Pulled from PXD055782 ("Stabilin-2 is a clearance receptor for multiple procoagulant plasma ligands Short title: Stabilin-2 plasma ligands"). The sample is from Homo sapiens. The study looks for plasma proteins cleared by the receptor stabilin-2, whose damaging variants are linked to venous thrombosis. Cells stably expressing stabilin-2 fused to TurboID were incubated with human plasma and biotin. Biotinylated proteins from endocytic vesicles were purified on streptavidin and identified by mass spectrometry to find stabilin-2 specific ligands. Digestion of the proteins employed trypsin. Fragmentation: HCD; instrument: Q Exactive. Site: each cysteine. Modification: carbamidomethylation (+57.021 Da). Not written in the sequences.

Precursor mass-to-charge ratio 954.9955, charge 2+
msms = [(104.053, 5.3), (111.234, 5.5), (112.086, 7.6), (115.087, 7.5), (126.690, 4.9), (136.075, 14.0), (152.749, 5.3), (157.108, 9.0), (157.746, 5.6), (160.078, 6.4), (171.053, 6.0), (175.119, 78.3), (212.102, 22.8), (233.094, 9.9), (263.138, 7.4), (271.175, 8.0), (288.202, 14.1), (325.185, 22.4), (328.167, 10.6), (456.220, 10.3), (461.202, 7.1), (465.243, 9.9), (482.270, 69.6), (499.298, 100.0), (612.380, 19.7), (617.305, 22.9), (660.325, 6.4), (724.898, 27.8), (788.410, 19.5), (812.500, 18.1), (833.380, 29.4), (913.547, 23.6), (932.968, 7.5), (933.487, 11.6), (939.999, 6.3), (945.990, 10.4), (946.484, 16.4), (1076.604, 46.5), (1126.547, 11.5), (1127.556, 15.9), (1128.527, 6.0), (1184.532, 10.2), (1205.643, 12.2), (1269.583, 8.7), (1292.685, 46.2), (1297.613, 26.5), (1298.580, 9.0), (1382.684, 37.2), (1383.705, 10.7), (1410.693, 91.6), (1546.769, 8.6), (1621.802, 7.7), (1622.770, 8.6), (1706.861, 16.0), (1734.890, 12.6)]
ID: MTLDRSEYTSLIPNLR
Probability: 99%
Precursor mass error: -0.5 ppm
From protein: Low-density lipoprotein receptor (LDLR, P01130)
Protein positions: 412-427
Taxon: Homo sapiens
Precursor neutral mass: 1907.976 Da
Residues the ladder does not order: M1-T2, L3-D4, P13-N14
Ion assignments:
104.053  immonium M
112.086  immonium R-17
136.075  immonium Y
157.108  y1-18
175.119  y1
212.102  internal PN
233.094  b2
271.175  y2-17
288.202  y2
325.185  internal IPN
328.167  b3-18
461.202  b4
482.270  y4-17
499.298  y4
612.380  y5
617.305  b5
724.898  y12^2+
812.500  y7
833.380  b7
913.547  y8
945.990  prec-18^2+
946.484  prec-17^2+
1076.604  y9
1184.532  b10
1205.643  y10
1292.685  y11
1297.613  b11
1410.693  b12
1546.769  y13-17
1621.802  b14
1734.890  b15